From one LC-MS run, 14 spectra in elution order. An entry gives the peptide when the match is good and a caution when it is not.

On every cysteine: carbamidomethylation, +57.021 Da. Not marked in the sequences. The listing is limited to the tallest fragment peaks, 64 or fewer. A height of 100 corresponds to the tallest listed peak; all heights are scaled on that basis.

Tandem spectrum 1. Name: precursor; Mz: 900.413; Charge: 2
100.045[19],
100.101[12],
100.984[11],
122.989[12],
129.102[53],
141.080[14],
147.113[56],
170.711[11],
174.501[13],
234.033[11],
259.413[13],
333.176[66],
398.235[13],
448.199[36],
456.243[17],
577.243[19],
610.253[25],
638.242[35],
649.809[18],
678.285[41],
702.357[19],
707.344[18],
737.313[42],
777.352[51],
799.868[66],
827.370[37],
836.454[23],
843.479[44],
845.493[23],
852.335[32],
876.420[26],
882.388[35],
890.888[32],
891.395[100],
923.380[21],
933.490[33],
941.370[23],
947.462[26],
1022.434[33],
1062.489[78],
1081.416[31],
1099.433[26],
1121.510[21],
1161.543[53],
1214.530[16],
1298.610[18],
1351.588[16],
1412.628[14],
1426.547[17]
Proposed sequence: AEGENHVDAVVTEDGEK via the M+1 peak
P(correct): 0.99
Other possibilities: -
Intensity explained: 67%
Labelled peaks:
mz,ion
129.102,y_1-H2O
147.113,y_1
333.176,y_3
448.199,y_4
577.243,y_5
610.253,a_6
638.242,b_6
649.809,y_12²⁺
678.285,y_6
737.313,b_7
777.352,y_7
799.868,y_15²⁺
852.335,b_8
876.420,y_8
890.888,p-H2O²⁺
891.395,p-NH3²⁺
923.380,b_9
947.462,y_9
1022.434,b_10
1062.489,y_10
1121.510,b_11
1161.543,y_11
1298.610,y_12
1351.588,b_13
1412.628,y_13

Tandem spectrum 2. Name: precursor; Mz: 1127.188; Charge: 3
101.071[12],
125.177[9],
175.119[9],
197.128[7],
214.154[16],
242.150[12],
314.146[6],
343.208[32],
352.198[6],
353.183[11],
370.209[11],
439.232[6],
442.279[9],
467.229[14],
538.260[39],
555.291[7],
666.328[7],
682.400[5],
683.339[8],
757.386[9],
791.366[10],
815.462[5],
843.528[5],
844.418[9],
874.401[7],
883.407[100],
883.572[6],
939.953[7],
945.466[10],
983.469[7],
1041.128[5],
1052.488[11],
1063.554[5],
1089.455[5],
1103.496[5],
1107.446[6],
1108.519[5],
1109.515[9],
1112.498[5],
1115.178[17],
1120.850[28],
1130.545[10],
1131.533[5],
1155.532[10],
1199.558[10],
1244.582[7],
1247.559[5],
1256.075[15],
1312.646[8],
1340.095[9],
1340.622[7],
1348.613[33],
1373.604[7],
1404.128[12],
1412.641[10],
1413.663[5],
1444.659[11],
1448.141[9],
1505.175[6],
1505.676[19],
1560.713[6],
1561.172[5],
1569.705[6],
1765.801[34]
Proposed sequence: QLQNAQGQNSSEQSIPSHAENGQTSGEEVPAR via the M+1 peak
P(correct): 0.99
Other possibilities: -
Intensity explained: 81%
Labelled peaks:
mz,ion
101.071,a_1
175.119,y_1
197.128,int. VP
214.154,a_2
242.150,b_2
314.146,int. QNA
343.208,y_3
352.198,b_3-H2O
353.183,b_3-NH3
370.209,b_3
442.279,y_4
467.229,b_4-NH3
538.260,b_5-NH3
555.291,b_5
666.328,b_6-NH3
683.339,b_6
757.386,y_7
791.366,y_15²⁺
844.418,y_8
874.401,y_17-H2O²⁺
883.407,y_17²⁺
939.953,y_18²⁺
945.466,y_9
983.469,y_19²⁺
1052.488,b_10-NH3
1103.496,y_21-NH3²⁺
1120.850,p-H2O³⁺
1130.545,y_11
1155.532,y_22²⁺
1244.582,y_12
1247.559,y_24-NH3²⁺
1256.075,y_24²⁺
1340.095,b_26²⁺
1348.613,y_26²⁺
1404.128,y_27-NH3²⁺
1412.641,y_27²⁺
1444.659,y_14
1448.141,y_28²⁺
1505.175,y_29²⁺
1505.676,y_29²⁺ 13C
1560.713,y_30-NH3²⁺
1765.801,y_17

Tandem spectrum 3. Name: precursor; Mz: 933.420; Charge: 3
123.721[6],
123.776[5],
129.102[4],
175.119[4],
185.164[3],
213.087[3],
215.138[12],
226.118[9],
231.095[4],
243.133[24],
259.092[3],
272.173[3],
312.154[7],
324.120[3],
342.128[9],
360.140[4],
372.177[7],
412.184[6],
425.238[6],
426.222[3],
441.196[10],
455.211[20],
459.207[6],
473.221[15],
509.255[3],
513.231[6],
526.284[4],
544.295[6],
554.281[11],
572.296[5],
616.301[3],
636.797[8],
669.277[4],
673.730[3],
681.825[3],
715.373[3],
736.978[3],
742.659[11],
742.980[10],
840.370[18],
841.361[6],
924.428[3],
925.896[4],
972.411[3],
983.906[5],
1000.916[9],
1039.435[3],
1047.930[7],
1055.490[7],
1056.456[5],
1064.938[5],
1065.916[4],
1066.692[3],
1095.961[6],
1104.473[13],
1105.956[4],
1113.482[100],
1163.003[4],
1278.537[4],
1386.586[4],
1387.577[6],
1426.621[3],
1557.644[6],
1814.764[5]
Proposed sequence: IEETVPQGEGAEMNQESKPTEHDEL via the M+1 peak
P(correct): 0.99
Other possibilities: -
Intensity explained: 64%
Labelled peaks:
mz,ion
213.087,int. ET-H2O
215.138,a_2
226.118,int. PQ
231.095,int. ET
243.133,b_2
259.092,int. EE
342.128,int. EET-H2O
360.140,int. EET
372.177,b_3
455.211,b_4-H2O
459.207,int. EETV
473.221,b_4
513.231,y_4
544.295,a_5
554.281,b_5-H2O
572.296,b_5
840.370,y_7
972.411,y_17²⁺
1000.916,y_18²⁺
1055.490,y_9
1056.456,y_19-NH3²⁺
1064.938,y_19²⁺
1104.473,y_20-H2O²⁺
1113.482,y_20²⁺
1163.003,y_21²⁺
1426.621,y_12
1814.764,y_16

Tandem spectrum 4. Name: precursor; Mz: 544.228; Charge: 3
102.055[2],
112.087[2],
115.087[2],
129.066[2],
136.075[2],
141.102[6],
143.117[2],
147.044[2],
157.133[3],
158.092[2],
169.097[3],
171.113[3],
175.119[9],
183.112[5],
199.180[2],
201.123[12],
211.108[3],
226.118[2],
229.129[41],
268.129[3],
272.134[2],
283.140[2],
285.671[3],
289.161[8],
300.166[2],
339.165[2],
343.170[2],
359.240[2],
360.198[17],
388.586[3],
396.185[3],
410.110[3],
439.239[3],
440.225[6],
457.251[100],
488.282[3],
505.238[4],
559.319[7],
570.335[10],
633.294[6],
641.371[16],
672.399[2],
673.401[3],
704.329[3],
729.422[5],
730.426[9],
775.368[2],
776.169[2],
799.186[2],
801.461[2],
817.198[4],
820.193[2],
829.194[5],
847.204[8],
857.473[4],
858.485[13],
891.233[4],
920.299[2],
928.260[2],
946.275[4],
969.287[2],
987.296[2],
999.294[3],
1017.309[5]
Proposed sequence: GGSTGYEDAVALPAGGR, carrying an iron(III) ion in place of three protons (+52.911 Da) at an undetermined site
P(correct): 0.90
Other possibilities: -
Labelled peaks:
mz,ion
112.087,immonium R-NH3
129.066,int. AG
136.075,immonium Y
141.102,int. PA-CO
143.117,int. AV-CO
158.092,y_1-NH3
169.097,int. PA
171.113,int. AV
175.119,y_1
226.118,int. PAG
229.129,y_5²⁺
272.134,y_3-NH3
283.140,int. PAGG
285.671,y_6²⁺
289.161,y_3
343.170,y_4-NH3
360.198,y_4
440.225,y_5-NH3
457.251,y_5
570.335,y_6
641.371,y_7
820.193,b_8
891.233,b_9

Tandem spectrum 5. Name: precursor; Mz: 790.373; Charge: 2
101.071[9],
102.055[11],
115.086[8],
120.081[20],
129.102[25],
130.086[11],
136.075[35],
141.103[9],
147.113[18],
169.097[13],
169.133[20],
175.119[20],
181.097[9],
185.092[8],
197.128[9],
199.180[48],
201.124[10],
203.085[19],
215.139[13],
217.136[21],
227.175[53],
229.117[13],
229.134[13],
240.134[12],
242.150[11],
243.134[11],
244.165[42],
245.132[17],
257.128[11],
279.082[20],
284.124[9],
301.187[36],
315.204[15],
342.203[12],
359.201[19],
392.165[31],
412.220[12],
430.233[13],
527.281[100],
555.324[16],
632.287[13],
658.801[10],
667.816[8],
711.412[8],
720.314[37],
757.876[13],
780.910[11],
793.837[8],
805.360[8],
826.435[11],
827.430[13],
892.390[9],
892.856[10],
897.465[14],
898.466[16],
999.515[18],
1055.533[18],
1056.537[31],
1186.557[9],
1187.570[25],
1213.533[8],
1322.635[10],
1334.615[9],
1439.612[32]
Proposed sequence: LMM[Oxidation]MGTADAIPDAPK via the M+2 peak
P(correct): 0.95
Other possibilities: -
Intensity explained: 40%
Labelled peaks:
mz,ion
129.102,y_1-H2O
130.086,y_1-NH3
147.113,y_1
217.136,a_2
244.165,y_2
245.132,b_2
284.124,int. PDA
315.204,y_3
392.165,b_3
412.220,y_4-H2O
430.233,y_4
527.281,y_5
658.801,y_13-NH3²⁺
711.412,y_7
826.435,y_8
897.465,y_9
898.466,y_9 13C
1055.533,y_11
1056.537,y_11 13C
1186.557,y_12
1187.570,y_12 13C

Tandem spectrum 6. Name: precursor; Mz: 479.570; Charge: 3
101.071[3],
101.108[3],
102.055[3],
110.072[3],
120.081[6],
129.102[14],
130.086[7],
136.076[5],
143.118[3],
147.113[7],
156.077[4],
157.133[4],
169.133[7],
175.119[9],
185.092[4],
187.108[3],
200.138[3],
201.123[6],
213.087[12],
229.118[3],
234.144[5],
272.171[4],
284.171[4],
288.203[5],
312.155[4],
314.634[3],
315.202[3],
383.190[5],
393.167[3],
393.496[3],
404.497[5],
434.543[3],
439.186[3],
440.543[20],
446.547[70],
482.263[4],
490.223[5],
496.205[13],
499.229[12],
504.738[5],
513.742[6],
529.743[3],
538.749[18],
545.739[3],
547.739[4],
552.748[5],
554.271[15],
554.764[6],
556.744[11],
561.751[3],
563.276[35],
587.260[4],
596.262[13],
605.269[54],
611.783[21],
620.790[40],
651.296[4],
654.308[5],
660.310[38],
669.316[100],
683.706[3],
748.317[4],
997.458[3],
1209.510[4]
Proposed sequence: VPDVAVVEENLSK and a calcium ion in place of two protons (+37.947 Da), position not fixed by the fragments
P(correct): 0.90
Other possibilities: -
Labelled peaks:
mz,ion
101.108,immonium K
102.055,immonium E
129.102,y_1-H2O
130.086,y_1-NH3
147.113,y_1
169.133,a_2
185.092,int. PD-CO
201.123,int. LS
213.087,int. PD
229.118,int. VE
234.144,y_2
312.155,b_3
314.634,y_5²⁺
383.190,int. PDVA
446.547,y_12³⁺
482.263,b_5
504.738,y_9-H2O²⁺
513.742,y_9²⁺
554.271,y_10-H2O²⁺
554.764,y_10-NH3²⁺
563.276,y_10²⁺
611.783,y_11-H2O²⁺
620.790,y_11²⁺
660.310,y_12-H2O²⁺
669.316,y_12²⁺

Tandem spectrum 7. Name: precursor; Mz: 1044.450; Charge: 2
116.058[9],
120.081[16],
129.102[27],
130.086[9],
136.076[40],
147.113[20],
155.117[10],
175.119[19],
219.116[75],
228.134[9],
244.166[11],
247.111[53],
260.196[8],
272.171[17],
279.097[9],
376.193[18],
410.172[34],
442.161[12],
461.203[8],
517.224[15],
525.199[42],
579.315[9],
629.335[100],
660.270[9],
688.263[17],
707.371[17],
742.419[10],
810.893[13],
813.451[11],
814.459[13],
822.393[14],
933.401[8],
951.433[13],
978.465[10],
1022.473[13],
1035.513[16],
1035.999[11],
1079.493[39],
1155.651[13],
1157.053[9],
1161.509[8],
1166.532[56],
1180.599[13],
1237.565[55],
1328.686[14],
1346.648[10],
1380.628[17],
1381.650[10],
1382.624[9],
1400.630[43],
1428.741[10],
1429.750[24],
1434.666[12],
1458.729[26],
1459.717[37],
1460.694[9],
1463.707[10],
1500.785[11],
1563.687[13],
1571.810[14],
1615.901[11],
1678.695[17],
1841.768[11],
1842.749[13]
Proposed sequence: M[Oxidation]VYDYYASGAEDQW[Dioxidation]TLK
P(correct): 0.85
Other possibilities: -
Intensity explained: 53%
Labelled peaks:
mz,ion
129.102,y_1-H2O
130.086,y_1-NH3
136.076,immonium Y
147.113,y_1
219.116,a_2
247.111,b_2
260.196,y_2
279.097,int. YD
410.172,b_3
442.161,int. YDY
461.203,b_4-CH4SO
525.199,b_4
579.315,y_4
660.270,a_5
688.263,b_5
707.371,y_5
822.393,y_6
951.433,y_7
1022.473,y_8
1079.493,y_9
1166.532,y_10
1237.565,y_11
1382.624,y_12-H2O
1400.630,y_12
1563.687,y_13
1678.695,y_14
1841.768,y_15

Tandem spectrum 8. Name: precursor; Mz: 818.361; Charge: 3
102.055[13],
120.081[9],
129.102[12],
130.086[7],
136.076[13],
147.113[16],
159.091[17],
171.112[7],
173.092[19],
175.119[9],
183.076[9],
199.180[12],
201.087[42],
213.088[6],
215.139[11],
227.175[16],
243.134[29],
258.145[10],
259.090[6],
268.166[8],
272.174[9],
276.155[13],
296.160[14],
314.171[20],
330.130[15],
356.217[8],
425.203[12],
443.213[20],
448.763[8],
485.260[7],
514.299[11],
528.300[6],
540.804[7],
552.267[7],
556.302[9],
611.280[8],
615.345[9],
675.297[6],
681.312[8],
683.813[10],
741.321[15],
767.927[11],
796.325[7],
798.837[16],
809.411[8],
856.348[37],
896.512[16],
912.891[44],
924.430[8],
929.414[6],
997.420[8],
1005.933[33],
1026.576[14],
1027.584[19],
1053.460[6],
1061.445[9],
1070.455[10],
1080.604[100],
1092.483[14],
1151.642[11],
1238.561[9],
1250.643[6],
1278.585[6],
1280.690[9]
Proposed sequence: EALEWLDDN[Deamidated]QNAEKDEFEEK
P(correct): 0.90
Other possibilities: EALEWLDDNQ[Deamidated]NAEKDEFEEK - 0.10
Same sequence; the site is what is uncertain.
Intensity explained: 57%
Labelled peaks under the best match:
mz,ion
102.055,a_1
120.081,immonium F
129.102,y_1-H2O
130.086,y_1-NH3
147.113,y_1
159.091,immonium W
173.092,a_2
183.076,b_2-H2O
201.087,b_2
215.139,int. LE-CO
243.134,int. LE
258.145,y_2-H2O
259.090,int. EE
276.155,y_2
296.160,b_3-H2O
314.171,b_3
425.203,b_4-H2O
443.213,b_4
552.267,y_4
611.280,b_5-H2O
675.297,y_11-NH3²⁺
681.312,y_5
683.813,y_11²⁺
741.321,y_12²⁺
798.837,y_13²⁺
856.348,y_14²⁺
912.891,y_15²⁺
924.430,y_7
997.420,y_16-NH3²⁺
1005.933,y_16²⁺
1061.445,y_17-H2O²⁺
1070.455,y_17²⁺
1238.561,y_10

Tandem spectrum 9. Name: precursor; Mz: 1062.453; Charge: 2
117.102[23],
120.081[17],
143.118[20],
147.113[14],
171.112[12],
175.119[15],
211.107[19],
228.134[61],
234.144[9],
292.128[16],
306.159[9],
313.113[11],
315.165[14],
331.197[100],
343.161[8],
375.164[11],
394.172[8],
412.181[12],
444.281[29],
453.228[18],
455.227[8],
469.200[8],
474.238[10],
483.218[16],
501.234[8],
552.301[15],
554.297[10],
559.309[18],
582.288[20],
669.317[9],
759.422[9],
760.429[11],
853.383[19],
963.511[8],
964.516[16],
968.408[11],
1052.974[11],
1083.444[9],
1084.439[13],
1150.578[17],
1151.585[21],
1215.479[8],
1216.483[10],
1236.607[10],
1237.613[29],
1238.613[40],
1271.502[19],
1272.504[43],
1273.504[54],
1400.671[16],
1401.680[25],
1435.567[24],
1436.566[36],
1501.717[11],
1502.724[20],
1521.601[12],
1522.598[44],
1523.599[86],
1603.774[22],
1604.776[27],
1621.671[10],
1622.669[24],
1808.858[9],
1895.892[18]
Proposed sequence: GIGDGTVSYGMDDGEDVFMR via the M+3 peak
P(correct): 0.99
Other possibilities: -
Intensity explained: 46%
Labelled peaks:
mz,ion
120.081,immonium F
143.118,a_2
171.112,b_2
175.119,y_1
228.134,b_3
306.159,y_2
315.165,a_4
343.161,b_4
453.228,y_3
483.218,b_6-H2O
501.234,b_6
552.301,y_4
582.288,b_7-H2O
669.317,b_8-H2O
853.383,y_7
968.408,y_8
1083.444,y_9
1084.439,y_9 13C
1271.502,y_11
1272.504,y_11 13C
1273.504,y_11 13C2
1436.566,b_15-H2O
1521.601,y_13
1522.598,y_13 13C
1523.599,y_13 13C2

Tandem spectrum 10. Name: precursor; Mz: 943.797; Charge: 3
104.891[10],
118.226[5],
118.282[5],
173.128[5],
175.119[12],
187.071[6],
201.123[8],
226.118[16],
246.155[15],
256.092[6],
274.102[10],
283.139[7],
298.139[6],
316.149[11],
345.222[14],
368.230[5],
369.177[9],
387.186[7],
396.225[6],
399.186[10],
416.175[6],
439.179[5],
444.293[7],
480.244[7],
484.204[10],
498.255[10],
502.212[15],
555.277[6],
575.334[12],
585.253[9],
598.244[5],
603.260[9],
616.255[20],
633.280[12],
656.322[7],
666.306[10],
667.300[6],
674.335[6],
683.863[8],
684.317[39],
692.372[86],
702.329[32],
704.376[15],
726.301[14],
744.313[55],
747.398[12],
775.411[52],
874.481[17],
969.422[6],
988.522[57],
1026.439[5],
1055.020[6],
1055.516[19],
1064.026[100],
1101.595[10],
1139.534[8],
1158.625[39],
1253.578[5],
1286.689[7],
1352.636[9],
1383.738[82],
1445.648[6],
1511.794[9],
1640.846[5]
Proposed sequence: GESLDTVPSSGSAEQPQGINVAEMVVAR via the M+1 peak
P(correct): 0.99
Other possibilities: -
Intensity explained: 78%
Labelled peaks:
mz,ion
173.128,int. SL-CO
175.119,y_1
187.071,b_2
201.123,int. SL
226.118,int. QP
246.155,y_2
256.092,b_3-H2O
274.102,b_3
283.139,int. PQG
298.139,int. SLD-H2O
316.149,int. SLD
345.222,y_3
369.177,b_4-H2O
387.186,b_4
396.225,int. PQGI
416.175,int. SAEQ
444.293,y_4
484.204,b_5-H2O
502.212,b_5
575.334,y_5
585.253,b_6-H2O
603.260,b_6
674.335,a_7
683.863,y_13-NH3²⁺
684.317,b_7-H2O
692.372,y_13²⁺
702.329,b_7
704.376,y_6
747.398,y_14-H2O²⁺
775.411,y_7
874.481,y_8
988.522,y_9
1055.020,y_21-H2O²⁺
1055.516,y_21-NH3²⁺
1064.026,y_21²⁺
1101.595,y_10
1158.625,y_11
1286.689,y_12
1383.738,y_13
1445.648,b_15
1511.794,y_14
1640.846,y_15

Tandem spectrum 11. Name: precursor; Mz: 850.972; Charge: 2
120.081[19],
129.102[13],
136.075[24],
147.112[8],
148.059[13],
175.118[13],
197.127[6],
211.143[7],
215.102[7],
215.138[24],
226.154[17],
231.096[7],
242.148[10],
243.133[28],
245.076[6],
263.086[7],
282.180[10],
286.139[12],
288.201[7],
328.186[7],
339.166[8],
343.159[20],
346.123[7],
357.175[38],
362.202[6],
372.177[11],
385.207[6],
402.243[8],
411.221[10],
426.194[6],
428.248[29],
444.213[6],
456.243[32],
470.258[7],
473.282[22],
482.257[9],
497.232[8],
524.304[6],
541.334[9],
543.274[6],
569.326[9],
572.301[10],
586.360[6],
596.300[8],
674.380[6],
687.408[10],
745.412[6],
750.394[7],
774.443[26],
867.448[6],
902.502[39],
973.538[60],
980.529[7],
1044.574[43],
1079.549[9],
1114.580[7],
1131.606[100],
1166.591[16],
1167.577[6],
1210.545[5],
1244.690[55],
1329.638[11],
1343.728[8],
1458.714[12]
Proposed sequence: AGIDVLSAAQSTIANLR via the M+1 peak
P(correct): 0.99
Other possibilities: -
Intensity explained: 60%
Labelled peaks:
mz,ion
175.118,y_1
197.127,int. TI-H2O
215.102,int. DV
215.138,int. TI
242.148,b_3
286.139,int. GID
288.201,y_2
328.186,int. IDV
339.166,b_4-H2O
357.175,b_4
385.207,int. GIDV
402.243,y_3
428.248,a_5
456.243,b_5
473.282,y_4
541.334,a_6
569.326,b_6
586.360,y_5
687.408,y_6
774.443,y_7
902.502,y_8
973.538,y_9
1044.574,y_10
1131.606,y_11
1244.690,y_12

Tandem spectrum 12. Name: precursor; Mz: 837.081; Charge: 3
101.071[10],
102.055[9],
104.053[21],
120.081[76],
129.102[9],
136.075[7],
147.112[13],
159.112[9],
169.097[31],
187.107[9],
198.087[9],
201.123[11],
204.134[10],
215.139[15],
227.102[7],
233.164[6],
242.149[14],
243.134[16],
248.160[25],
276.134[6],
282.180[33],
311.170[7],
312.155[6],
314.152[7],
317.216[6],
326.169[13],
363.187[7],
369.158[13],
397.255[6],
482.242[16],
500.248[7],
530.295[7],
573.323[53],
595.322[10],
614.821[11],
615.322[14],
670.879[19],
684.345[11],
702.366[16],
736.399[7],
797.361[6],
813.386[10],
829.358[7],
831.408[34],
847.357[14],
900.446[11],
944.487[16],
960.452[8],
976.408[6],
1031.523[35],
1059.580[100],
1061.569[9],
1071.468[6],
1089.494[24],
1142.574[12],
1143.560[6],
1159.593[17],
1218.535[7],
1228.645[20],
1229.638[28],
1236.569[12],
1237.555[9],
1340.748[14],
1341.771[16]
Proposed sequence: LEGTSTEEIEFLQSLEEPLDTK via the M+1 peak
P(correct): 0.99
Other possibilities: -
Intensity explained: 44%
Labelled peaks:
mz,ion
101.071,immonium Q
102.055,immonium E
120.081,immonium F
129.102,y_1-H2O
147.112,y_1
201.123,int. SL
215.139,a_2
227.102,int. EP
242.149,int. LQ
243.134,b_2
248.160,y_2
326.169,int. PLD
363.187,y_3
573.323,y_5
702.366,y_6
829.358,b_8-H2O
831.408,y_7
944.487,y_8
960.452,b_9
1031.523,y_9
1089.494,b_10
1159.593,y_10
1236.569,b_11

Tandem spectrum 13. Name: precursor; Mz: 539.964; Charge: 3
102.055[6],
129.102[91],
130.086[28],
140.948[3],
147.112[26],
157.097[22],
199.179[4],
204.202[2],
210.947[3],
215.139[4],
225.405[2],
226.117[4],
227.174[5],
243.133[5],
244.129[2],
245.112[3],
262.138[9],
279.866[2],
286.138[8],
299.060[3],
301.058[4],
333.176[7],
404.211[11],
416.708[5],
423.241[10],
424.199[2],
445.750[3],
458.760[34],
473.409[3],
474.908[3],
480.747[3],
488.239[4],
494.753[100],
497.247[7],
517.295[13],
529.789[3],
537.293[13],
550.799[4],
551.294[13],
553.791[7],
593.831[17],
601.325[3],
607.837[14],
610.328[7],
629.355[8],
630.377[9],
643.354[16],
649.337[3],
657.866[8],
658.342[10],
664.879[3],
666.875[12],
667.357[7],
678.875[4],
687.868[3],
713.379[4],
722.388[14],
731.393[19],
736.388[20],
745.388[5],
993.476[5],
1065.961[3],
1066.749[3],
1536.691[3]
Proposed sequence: GVELILPIDILAADK + a calcium ion in place of two protons (+37.947 Da) (site open)
P(correct): 0.90
Other possibilities: -
Labelled peaks:
mz,ion
102.055,immonium E
129.102,a_2
130.086,y_1-NH3
147.112,y_1
157.097,b_2
199.179,int. LI-CO
215.139,int. EL-CO
227.174,int. LI
243.133,int. EL
244.129,y_2-H2O
245.112,y_2-NH3
262.138,y_2
286.138,b_3
333.176,y_3
404.211,y_4
488.239,y_9-H2O²⁺
497.247,y_9²⁺
517.295,y_5
553.791,y_10²⁺
601.325,y_11-H2O²⁺
610.328,y_11²⁺
630.377,y_6
657.866,y_12-H2O²⁺
666.875,y_12²⁺
722.388,y_13-H2O²⁺
731.393,y_13²⁺
993.476,y_9

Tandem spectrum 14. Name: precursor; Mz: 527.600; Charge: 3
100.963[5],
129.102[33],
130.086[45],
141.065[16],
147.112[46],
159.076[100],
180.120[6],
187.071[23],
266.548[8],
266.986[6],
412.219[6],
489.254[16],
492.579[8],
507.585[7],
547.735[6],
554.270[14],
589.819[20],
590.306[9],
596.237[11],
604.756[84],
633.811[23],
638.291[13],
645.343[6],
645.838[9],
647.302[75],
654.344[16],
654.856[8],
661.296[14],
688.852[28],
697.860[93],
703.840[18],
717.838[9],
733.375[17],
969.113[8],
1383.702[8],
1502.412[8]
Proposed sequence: DASELIEQGLNLLK + a calcium ion in place of two protons (+37.947 Da) (site open)
P(correct): 0.40
Other possibilities: -
Labelled peaks:
mz,ion
129.102,y_1-H2O
130.086,y_1-NH3
147.112,y_1
159.076,a_2
187.071,b_2
489.254,y_13³⁺
589.819,y_10²⁺
645.343,y_11-H2O²⁺
645.838,y_11-NH3²⁺
654.344,y_11²⁺
688.852,y_12-H2O²⁺
697.860,y_12²⁺
733.375,y_13²⁺

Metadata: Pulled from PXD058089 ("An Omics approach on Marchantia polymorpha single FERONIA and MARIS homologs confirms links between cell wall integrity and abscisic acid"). The sample comes from Marchantia polymorpha. Sample conditions: run type: fraction series; material: thallus with rhizoids; pooled conditions: Tak-1, Tak-2, Mpfer-1, Mpmri-1; extract: strong cation exchange fractionation; fraction: SCX fraction 5. The proteins underwent trypsin digestion. MS/MS on Q Exactive Plus, fragmentation by HCD.